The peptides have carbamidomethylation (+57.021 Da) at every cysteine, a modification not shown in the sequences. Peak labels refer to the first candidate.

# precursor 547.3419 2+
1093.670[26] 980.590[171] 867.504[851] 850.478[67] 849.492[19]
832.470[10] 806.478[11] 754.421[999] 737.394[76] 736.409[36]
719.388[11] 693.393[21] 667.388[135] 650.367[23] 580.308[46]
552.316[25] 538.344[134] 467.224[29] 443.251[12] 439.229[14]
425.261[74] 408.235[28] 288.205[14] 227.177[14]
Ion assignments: 227.177 (b2+) | 288.205 (y2+) | 408.235 (y3-NH3+) | 425.261 (y3+) | 443.251 (int. LISE) | 467.224 (int. SELH) | 538.344 (y4+) | 650.367 (y5-NH3+) | 667.388 (y5+) | 736.409 (y6-H2O+) | 737.394 (y6-NH3+) | 754.421 (y6+) | 806.478 (b7+) | 849.492 (y7-H2O+) | 850.478 (y7-NH3+) | 867.504 (y7+) | 980.590 (y8+) | 1093.670 (parent+)
Sequence: LLISELHLR
How sure: secure, 99%
Calculated mass: 1092.6655 Da
Precursor error: +3.4 ppm
Matched intensity: 96%
Observed mass: 1092.669 Da
Stretches of unproven order: L8-R9

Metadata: Species sampled: Mus musculus. Camk2a+ excitatory neurons in mice were labelled in vivo with a cell-type-specific BONCAT tool (mutant PheRS expressed under Camk2a-Cre), brain regions were dissected, and labelled nascent proteins were enriched and analysed by LC-MS. These runs compare cortex from a BONCAT transgenic mouse with a wild-type background control to identify labelled neuronal proteins. The digesting enzyme was trypsin. Recorded on timsTOF Pro.